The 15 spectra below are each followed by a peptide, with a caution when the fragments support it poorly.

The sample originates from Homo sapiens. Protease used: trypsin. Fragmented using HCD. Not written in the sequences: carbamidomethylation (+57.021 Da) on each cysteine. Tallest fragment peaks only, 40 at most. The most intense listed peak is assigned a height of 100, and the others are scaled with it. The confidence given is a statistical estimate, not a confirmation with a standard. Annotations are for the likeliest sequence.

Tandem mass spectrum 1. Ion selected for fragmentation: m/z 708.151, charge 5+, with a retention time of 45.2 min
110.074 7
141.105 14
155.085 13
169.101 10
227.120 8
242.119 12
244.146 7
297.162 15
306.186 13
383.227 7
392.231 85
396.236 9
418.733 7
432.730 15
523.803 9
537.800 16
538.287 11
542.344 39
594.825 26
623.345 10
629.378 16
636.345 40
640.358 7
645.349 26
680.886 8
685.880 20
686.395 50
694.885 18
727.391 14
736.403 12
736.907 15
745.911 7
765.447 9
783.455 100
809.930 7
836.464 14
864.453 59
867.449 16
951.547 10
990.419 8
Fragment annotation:
y7: 686.395
y9-H2O: 836.464
y9-H2O++: 418.733
imm(H): 110.074
What it could be:
1. [Carbamyl]-RSRPEAVSHPLNTVTEDMYTNGSPAPGSPAQVK 0.45

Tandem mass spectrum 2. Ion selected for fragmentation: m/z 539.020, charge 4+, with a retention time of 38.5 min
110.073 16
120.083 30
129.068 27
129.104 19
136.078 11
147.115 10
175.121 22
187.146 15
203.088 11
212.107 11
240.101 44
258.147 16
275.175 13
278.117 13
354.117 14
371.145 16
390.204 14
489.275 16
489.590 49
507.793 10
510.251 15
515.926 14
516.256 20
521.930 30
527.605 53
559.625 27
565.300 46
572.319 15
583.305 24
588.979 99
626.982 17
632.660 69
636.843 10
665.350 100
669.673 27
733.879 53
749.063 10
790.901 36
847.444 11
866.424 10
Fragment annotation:
y1 +R: 175.121
y7++: 507.793
y8++ +E: 572.319
y9++ +E: 636.843
y10++ +G: 665.350
y11++ +H: 733.879
y11+++: 489.590
y12++ +N: 790.901
y12+++: 527.605
y13++ +L: 847.444
y13+++: 565.300
y14+++ +A: 588.979
y15+++ +M: 632.660
b2-H2O: 240.101
b3-H2O: 371.145
imm(H): 110.073
What it could be:
1. EQMALNHGEEQ[Deamidated]VRLWRR 0.90

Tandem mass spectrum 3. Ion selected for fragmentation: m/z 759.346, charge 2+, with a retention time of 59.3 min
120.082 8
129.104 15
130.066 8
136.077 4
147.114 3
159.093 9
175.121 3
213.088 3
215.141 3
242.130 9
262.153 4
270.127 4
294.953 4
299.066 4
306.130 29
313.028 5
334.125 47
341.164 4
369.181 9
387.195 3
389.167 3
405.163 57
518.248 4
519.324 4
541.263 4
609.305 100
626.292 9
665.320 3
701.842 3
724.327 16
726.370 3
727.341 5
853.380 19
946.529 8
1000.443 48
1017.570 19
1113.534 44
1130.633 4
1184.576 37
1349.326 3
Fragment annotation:
y1 +R: 175.121
y2 +S: 262.153
y5 +PYS: 609.305
y6 +D: 724.327
y7 +E: 853.380
y8 +F: 1000.443
y9 +L: 1113.534
y10 +A: 1184.576
b2 +M[Oxidation]W: 334.125
b3 +A: 405.163
b4 +L: 518.248
b5 +F: 665.320
b2-CH4SO: 270.127
b3-CH4SO: 341.164
a2: 306.130
internal-DP: 213.088
imm(F): 120.082
imm(Y): 136.077
imm(W): 159.093
What it could be:
1. M[Oxidation]WALFEDPYSSR 0.99

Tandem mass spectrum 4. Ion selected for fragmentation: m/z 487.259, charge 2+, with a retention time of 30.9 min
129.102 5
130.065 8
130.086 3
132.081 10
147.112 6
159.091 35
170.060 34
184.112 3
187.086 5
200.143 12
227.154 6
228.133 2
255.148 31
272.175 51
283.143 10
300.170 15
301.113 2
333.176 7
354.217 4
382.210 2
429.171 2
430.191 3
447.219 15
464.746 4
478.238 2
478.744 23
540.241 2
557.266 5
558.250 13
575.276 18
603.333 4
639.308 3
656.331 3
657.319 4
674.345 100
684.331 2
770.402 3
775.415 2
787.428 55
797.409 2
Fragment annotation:
y1 +K: 147.112
y3 +GE: 333.176
y4 +N: 447.219
y5 +Q: 575.276
y6 +V: 674.345
y7 +L: 787.428
b2 +WL: 300.170
y1-H2O: 129.102
y1-NH3: 130.086
y4-NH3: 430.191
y5-H2O: 557.266
y5-NH3: 558.250
y6-H2O: 656.331
y6-NH3: 657.319
y7-NH3: 770.402
a2: 272.175
parent-NH3++: 478.744
internal-VQ: 228.133
internal-NGE: 301.113
internal-QNGE: 429.171
imm(W): 159.091
What it could be:
1. WLVQNGEK 0.99

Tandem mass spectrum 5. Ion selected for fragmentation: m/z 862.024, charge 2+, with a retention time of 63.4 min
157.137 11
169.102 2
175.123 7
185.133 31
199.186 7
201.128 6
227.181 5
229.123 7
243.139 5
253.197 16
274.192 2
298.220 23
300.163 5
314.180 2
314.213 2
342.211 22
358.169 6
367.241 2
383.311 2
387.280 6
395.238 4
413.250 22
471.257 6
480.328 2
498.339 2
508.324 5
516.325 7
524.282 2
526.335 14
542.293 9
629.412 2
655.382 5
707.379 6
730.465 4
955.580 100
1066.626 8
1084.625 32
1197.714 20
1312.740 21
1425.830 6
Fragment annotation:
y2 +VR: 274.192
y8: 955.580
y9 +E: 1084.625
y10 +I: 1197.714
y11 +D: 1312.740
y12 +L: 1425.830
y4-NH3: 498.339
y9-H2O: 1066.626
What it could be:
1. IAILDIEPQ[Deamidated]TLKIVR 0.90

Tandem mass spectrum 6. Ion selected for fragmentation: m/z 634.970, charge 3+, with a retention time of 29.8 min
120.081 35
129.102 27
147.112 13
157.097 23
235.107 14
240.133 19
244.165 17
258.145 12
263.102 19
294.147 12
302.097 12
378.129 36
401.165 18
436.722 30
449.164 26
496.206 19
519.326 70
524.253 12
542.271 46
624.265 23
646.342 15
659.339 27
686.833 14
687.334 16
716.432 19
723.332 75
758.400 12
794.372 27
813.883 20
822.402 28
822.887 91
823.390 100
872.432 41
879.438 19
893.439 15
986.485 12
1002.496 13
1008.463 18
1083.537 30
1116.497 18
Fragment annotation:
y1 +K: 147.112
y5: 646.342
y7 +PE: 872.432
y7++: 436.722
y9 +DE: 1116.497
y12++ +GAK: 686.833
y14++ +SQ: 794.372
y15++ +G: 822.887
y16++ +L: 879.438
b3 +GSL: 258.145
y1-H2O: 129.102
y15-H2O++: 813.883
b3-H2O: 240.133
y12++ 13C: 687.334
y15++ 13C: 823.390
What it could be:
1. GSLGSQGAKDEPEEELQK selected as M+1 0.85

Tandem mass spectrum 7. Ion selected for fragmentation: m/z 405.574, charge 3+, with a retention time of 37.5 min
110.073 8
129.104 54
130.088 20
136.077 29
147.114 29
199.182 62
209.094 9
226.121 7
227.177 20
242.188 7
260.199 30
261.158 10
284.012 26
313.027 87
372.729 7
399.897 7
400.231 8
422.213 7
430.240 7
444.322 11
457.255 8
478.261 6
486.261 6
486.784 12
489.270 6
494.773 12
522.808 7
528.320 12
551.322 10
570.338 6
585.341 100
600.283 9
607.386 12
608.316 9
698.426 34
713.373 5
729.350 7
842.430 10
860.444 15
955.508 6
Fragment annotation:
y1 +K: 147.114
y2 +I: 260.199
y4 +ND: 489.270
y7 +EEI: 860.444
y8++ +K: 494.773
y9++ +I: 551.322
b2 +II: 227.177
b8++: 478.261
y1-H2O: 129.104
y1-NH3: 130.088
y2-H2O: 242.188
y7-H2O: 842.430
y7-NH3++: 422.213
y8-NH3++: 486.261
a2: 199.182
parent-NH3+++: 399.897
parent-NH3+++ 13C: 400.231
What it could be:
1. IIKEEINDIK 0.99

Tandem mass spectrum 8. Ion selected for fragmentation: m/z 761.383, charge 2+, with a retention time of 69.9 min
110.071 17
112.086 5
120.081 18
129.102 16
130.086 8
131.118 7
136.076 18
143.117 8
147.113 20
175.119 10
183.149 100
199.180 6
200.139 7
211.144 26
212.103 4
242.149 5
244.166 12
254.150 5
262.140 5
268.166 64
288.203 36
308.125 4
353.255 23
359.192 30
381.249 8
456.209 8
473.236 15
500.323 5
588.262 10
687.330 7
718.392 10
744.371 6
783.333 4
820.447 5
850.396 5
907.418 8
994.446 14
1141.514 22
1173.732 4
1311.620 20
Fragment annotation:
y1 +K: 147.113
y2 +D: 262.140
y3 +P: 359.192
y4 +N: 473.236
y5 +D: 588.262
y6 +V: 687.330
y7 +Y: 850.396
y8 +G: 907.418
y9 +S: 994.446
y10 +F: 1141.514
y12 +GI: 1311.620
b2 +PI: 211.144
b3 +G: 268.166
b4 +I: 381.249
y1-H2O: 129.102
y1-NH3: 130.086
y4-NH3: 456.209
a2: 183.149
a4: 353.255
internal-NP: 212.103
internal-SGY: 308.125
imm(F): 120.081
imm(Y): 136.076
What it could be:
1. PIGIFSGYVDNPDK 0.99

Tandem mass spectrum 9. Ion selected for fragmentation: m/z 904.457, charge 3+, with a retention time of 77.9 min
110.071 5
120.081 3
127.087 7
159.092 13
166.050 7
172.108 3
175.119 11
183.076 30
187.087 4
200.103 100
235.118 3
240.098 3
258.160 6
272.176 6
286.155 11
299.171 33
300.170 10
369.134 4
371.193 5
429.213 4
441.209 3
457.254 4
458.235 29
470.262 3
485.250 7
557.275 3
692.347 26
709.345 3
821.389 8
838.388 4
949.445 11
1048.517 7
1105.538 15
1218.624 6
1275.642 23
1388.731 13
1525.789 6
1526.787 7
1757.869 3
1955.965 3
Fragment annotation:
y1 +R: 175.119
y4 +PGE: 458.235
y6 +PH: 692.347
y7 +E: 821.389
y8 +Q: 949.445
y9 +V: 1048.517
y10 +G: 1105.538
y11 +L: 1218.624
y12 +G: 1275.642
y13 +L: 1388.731
y14 +H: 1525.789
b2 +AQ: 200.103
b3 +V: 299.171
b4 +W: 485.250
y4-NH3: 441.209
b2-NH3: 183.076
a2: 172.108
a4: 457.254
internal-PH: 235.118
internal-VW-CO: 258.160
internal-WL-CO: 272.176
internal-VW: 286.155
internal-WL: 300.170
internal-CAH: 369.134
internal-LEQ: 371.193
internal-WLE: 429.213
internal-LEQV: 470.262
internal-WLEQ: 557.275
imm(H): 110.071
imm(W): 159.092
y14 13C: 1526.787
What it could be:
1. AQVWLEQVCAHLGLGVQEPHPGER selected as M+1 0.90

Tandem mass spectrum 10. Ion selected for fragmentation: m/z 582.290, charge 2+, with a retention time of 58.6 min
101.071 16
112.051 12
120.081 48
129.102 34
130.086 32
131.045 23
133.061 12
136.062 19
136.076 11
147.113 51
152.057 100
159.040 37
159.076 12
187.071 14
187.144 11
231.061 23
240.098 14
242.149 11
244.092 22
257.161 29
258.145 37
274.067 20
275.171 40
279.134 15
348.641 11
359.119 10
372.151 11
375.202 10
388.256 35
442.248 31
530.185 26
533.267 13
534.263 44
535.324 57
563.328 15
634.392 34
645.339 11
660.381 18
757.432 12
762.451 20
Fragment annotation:
y1 +K: 147.113
y2 +Q: 275.171
y3 +I: 388.256
y4 +F: 535.324
y5 +V: 634.392
y6 +Q: 762.451
b1 +[Carbamyl]-D: 159.040
b2 +D: 274.067
b4 +QQ: 530.185
y1-H2O: 129.102
y1-NH3: 130.086
y2-H2O: 257.161
y2-NH3: 258.145
a1: 131.045
internal-IQ: 242.149
internal-DQ: 244.092
internal-DQQ: 372.151
internal-QVF: 375.202
imm(Q): 101.071
imm(F): 120.081
What it could be:
1. [Carbamyl]-DDQQVFIQK 0.99

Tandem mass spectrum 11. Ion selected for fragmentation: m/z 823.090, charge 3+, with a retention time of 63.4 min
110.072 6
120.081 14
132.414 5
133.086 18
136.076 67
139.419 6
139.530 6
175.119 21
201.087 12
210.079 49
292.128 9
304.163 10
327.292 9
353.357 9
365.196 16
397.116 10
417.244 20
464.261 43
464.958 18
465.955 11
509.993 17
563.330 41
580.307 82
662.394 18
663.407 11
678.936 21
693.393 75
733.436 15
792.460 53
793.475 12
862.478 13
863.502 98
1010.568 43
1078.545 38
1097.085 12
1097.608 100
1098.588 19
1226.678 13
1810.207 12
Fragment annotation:
y1 +R: 175.119
y2 +E: 304.163
y3 +L: 417.244
y4 +Y: 580.307
y5 +L: 693.393
y6 +V: 792.460
y7 +A: 863.502
y8 +F: 1010.568
y9 +S: 1097.608
b4: 365.196
b5 +V: 464.261
b6 +V: 563.330
b7 +V: 662.394
b8 +A: 733.436
b9 +E: 862.478
b11 +TD: 1078.545
internal-AE: 201.087
internal-YQ: 292.128
imm(H): 110.072
imm(F): 120.081
imm(Y): 136.076
What it could be:
1. GAVHVVVAETDYQSFAVLYLER selected as M+1 0.45
2. GAVHVVVAETDYQ[Deamidated]SFAVLYLER 0.45
Deamidation and a 13C precursor both add about 1 Da.

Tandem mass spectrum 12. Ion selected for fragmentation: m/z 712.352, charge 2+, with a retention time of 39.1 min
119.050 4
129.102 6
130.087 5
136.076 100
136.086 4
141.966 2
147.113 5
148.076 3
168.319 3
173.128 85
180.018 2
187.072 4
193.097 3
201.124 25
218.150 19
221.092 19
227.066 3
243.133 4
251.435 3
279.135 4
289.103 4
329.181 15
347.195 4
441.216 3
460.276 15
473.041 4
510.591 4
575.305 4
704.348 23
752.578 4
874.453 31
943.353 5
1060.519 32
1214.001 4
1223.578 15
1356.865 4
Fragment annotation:
y1 +K: 147.113
y2 +A: 218.150
y3 +E: 347.195
y4 +L: 460.276
y5 +D: 575.305
y6 +E: 704.348
y8 +GL: 874.453
y10 +GQ[Deamidated]: 1060.519
y11 +Y: 1223.578
b2 +SL: 201.124
y1-H2O: 129.102
y1-NH3: 130.087
y3-H2O: 329.181
a2: 173.128
internal-GQ[Deamidated]: 187.072
internal-YG-CO: 193.097
internal-YG: 221.092
internal-LE: 243.133
imm(Y): 136.076
What it could be:
1. SLYGQ[Deamidated]GLEDLEAK 0.99

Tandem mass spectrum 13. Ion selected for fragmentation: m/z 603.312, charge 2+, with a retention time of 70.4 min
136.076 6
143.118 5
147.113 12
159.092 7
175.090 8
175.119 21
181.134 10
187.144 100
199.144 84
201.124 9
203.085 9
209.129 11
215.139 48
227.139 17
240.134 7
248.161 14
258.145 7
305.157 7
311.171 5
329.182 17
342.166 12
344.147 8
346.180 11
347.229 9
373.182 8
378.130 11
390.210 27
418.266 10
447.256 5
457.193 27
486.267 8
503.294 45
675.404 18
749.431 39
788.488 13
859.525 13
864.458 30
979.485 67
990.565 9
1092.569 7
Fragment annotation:
y1 +R: 175.119
y4 +GSA: 390.210
y5 +L: 503.294
y7 +FV: 749.431
y8 +D: 864.458
y9 +D: 979.485
y10 +L: 1092.569
b2 +[Acetyl]-AL: 227.139
b3 +D: 342.166
b4 +D: 457.193
y4-NH3: 373.182
y5-NH3: 486.267
b2-H2O: 209.129
a2: 199.144
internal-LGS-H2O: 240.134
internal-LGS: 258.145
internal-LGSA: 329.182
internal-LDD: 344.147
internal-DDF: 378.130
What it could be:
1. [Acetyl]-ALDDFVLGSAR 0.99

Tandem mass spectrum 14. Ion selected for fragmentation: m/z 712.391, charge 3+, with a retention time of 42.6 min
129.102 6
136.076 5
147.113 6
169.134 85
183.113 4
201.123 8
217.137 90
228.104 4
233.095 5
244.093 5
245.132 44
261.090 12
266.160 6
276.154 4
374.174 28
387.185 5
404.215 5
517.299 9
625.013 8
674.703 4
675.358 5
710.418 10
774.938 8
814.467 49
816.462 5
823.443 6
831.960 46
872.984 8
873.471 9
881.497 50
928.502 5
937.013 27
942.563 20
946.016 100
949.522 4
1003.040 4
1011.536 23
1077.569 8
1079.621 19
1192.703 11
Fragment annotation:
y1 +K: 147.113
y2 +E: 276.154
y3 +Q: 404.215
y4 +L: 517.299
y7 +PSI: 814.467
y8 +K: 942.563
y9 +H: 1079.621
y10 +L: 1192.703
y12++ +NI: 710.418
y13++ +E: 774.938
y14++ +N: 831.960
y15++ +V: 881.497
y16++ +E: 946.016
y17++ +M: 1011.536
b2 +LM: 245.132
b3 +E: 374.174
y1-H2O: 129.102
y3-NH3: 387.185
y14-NH3++: 823.443
y15-NH3++: 872.984
y16-H2O++: 937.013
a2: 217.137
internal-SI-H2O: 183.113
internal-SI: 201.123
internal-ME-CO: 233.095
internal-NE: 244.093
internal-ME: 261.090
internal-HK: 266.160
What it could be:
1. LMEVNENILHKPSILQEK 0.99

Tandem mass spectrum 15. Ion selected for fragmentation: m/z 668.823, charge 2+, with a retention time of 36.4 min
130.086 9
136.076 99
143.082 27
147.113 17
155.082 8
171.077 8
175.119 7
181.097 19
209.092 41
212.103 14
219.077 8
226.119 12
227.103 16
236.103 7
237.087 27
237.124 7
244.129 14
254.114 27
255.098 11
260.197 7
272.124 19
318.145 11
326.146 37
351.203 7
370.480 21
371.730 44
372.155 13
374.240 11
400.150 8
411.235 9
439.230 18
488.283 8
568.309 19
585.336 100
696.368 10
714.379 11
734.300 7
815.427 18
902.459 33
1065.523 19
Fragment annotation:
y1 +K: 147.113
y2 +L: 260.197
y3 +N: 374.240
y4 +N: 488.283
y5 +P: 585.336
y6 +E: 714.379
y7 +T: 815.427
y8 +S: 902.459
y9 +Y: 1065.523
b1 +[Acetyl]-Q: 171.077
b2 +T: 272.124
y1-NH3: 130.086
y5-NH3: 568.309
y6-H2O: 696.368
b2-H2O: 254.114
b2-NH3: 255.098
b6-H2O: 734.300
a1: 143.082
a2: 244.129
internal-EP-H2O: 209.092
internal-PN: 212.103
internal-EP: 227.103
internal-PNN: 326.146
internal-PNNL: 439.230
imm(Y): 136.076
What it could be:
1. [Acetyl]-QTYSTEPNNLK 0.99